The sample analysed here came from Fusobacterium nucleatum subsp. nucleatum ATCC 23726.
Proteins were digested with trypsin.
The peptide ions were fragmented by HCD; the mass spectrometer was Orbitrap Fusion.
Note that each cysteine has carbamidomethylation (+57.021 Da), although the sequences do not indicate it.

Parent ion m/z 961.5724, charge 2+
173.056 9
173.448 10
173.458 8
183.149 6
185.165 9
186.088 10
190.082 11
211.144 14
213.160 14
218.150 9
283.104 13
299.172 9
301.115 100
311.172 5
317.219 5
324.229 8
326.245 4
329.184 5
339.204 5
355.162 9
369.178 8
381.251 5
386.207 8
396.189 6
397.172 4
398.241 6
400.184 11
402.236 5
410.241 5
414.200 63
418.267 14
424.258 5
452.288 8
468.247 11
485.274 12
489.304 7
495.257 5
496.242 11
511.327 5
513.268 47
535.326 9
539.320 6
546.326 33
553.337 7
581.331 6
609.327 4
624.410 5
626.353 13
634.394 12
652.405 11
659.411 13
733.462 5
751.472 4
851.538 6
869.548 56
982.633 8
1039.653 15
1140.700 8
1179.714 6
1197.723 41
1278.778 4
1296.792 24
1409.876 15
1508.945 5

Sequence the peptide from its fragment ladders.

At charge 2+, a precursor m/z of 961.5724 gives a neutral mass of 1921.130 Da.

For the y series, read from the C-terminus and start from water plus a proton (19.018):
y2 218.150: +199.132 = a gap (could be A + K, in either order)
y3 317.219: +99.069 = V
y4 418.267: +101.048 = T
y5 489.304: +71.037 = A
y6 546.326: +57.022 = G
y7 659.411: +113.085 = L/I
y9 869.548: +210.137 = a gap (could be L/I + P, in either order)
y10 982.633: +113.085 = L/I
y11 1039.653: +57.020 = G
y12 1140.700: +101.047 = T
y13 1197.723: +57.023 = G
y14 1296.792: +99.069 = V
y15 1409.876: +113.084 = L/I
y16 1508.945: +99.069 = V
The gap from the last y ion to the whole peptide (MH+) is 413.19, which corresponds to residues left unassigned

Beginning at a proton (1.007), read the b ions from the N-terminus:
b2 173.056: +172.049 = a gap (could be D + G, in either order)
b3 301.115: +128.059 = Q
b4 414.200: +113.085 = L/I
b5 513.268: +99.068 = V
b6 626.353: +113.085 = L/I

That gives <172.049>QLVLVGTGL<210.137>LGATV<199.132>; these steps do not settle the rest. L = Leu or Ile.

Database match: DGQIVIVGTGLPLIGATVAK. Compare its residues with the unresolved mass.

172.049 = DG (calculated 172.048)
210.137 = PL (calculated 210.137)
199.132 = AK (calculated 199.132)
Whole peptide: calculated 1921.125 Da, measured 1921.130.

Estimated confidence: 99%
Peak annotations: b3 at 301.12 | b4 at 414.20 | y9 at 869.55 | b5 at 513.27 | y13 at 1197.72 | y6 at 546.33 | y14 at 1296.79 | y15 at 1409.88 | y11 at 1039.65 | int IV at 213.16 | y4 at 418.27 | int LP at 211.14 | b6 at 626.35 | y7 at 659.41 | b3-H2O at 283.10 | a5 at 485.27 | b5-NH3 at 496.24 | int GQ at 186.09 | b2 at 173.06 | y2 at 218.15 | int IV-CO at 185.17 | int GQI at 299.17 | y12 at 1140.70 | y10 at 982.63 | int PLIGA at 452.29 | int LPL at 324.23 | a4 at 386.21 | int PLIGAT at 553.34 | y5 at 489.30 | int LP-CO at 183.15 | int GQIV at 398.24 | y13-H2O at 1179.71 | b4-H2O at 396.19 | y9-H2O at 851.54 | y3 at 317.22 | y16 at 1508.95 | int GLPL at 381.25 | y11-H2O²⁺ at 511.33 | b5-H2O at 495.26 | int GTGL at 329.18 | b4-NH3 at 397.17 | y14-H2O at 1278.78 | int IVI at 326.25 | b6-NH3 at 609.33